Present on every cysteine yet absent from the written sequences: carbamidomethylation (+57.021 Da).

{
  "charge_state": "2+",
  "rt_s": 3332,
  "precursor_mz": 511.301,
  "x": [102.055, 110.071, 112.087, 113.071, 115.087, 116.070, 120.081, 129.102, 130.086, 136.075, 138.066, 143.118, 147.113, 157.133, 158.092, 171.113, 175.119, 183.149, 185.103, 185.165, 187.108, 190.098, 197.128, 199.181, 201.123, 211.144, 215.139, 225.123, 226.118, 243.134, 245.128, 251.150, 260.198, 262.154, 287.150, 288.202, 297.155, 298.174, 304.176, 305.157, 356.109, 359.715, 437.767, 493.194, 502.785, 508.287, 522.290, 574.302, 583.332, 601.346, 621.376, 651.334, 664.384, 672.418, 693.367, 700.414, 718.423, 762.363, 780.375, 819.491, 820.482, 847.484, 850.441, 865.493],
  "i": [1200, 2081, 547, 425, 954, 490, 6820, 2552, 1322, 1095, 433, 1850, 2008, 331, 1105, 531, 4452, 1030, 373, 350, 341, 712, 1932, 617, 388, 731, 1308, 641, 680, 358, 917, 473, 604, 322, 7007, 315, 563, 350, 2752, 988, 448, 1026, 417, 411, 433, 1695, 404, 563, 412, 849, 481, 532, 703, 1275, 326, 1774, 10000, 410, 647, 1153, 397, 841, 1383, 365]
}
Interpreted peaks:
y1 +R: 175.119
y4 +SVF: 508.287
y5 +I: 621.376
y6 +P: 718.423
y6++: 359.715
y7++ +R: 437.767
b2 +FR: 304.176
b5 +PIS: 601.346
b6 +V: 700.414
b7 +F: 847.484
y1-NH3: 158.092
y2-NH3: 305.157
b2-NH3: 287.150
b5-H2O: 583.332
a6: 672.418
a7: 819.491
precursor-NH3++: 502.785
internal PI-CO: 183.149
internal SV: 187.108
internal IS: 201.123
internal PI: 211.144
internal PIS: 298.174
Imm-R-NH3: 112.087
Imm-F: 120.081
Call: FRPISVFR
Chance of being right: 0.99
Modifications: none
From protein: DDB1- and CUL4-associated factor 1 (DCAF1, Q9Y4B6)
Location: 1080-1087
Precursor neutral mass: 1020.587 Da

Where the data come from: Source species: Homo sapiens. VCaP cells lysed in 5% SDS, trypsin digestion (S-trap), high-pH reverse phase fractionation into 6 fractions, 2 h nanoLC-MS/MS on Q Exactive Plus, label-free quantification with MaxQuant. Recorded for this sample: strain: VCaP; material: prostate cancer cell line. Cleaved with trypsin. Instrument: Q Exactive Plus (fragmentation by HCD).